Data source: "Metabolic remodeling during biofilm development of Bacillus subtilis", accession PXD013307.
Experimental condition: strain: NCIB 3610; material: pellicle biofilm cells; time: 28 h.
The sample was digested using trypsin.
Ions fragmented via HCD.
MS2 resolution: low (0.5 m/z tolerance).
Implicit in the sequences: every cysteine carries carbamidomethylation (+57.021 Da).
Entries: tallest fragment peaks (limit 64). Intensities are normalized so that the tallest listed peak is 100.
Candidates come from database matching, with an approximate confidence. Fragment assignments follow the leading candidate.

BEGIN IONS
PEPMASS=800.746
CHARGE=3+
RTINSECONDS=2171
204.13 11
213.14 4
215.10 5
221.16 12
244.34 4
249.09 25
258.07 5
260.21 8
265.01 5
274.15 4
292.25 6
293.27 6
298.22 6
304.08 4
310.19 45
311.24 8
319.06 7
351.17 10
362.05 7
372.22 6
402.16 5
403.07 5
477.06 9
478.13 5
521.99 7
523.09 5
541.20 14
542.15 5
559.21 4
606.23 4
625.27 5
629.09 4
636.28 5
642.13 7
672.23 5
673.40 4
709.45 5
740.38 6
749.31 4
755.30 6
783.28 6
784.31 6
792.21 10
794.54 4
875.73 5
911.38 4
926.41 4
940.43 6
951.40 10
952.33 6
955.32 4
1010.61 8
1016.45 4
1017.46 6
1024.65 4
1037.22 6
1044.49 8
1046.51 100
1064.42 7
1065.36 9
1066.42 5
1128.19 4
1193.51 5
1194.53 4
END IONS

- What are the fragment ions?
  y2 +YK	310.19
y8	951.40
y9 +L	1064.42
y10 +E	1193.51
b5	541.20
b7 +PA	709.45
b10 +YTA	1044.49
b19 2+	1046.51
y3-H2O 2+	204.13
b5 M+1	542.15
y8 M+1	952.33
y10 M+1	1194.53

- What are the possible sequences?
  LGITRPAYTAYELGSREPDYK
Match probability: 0.99
Close rivals: nothing close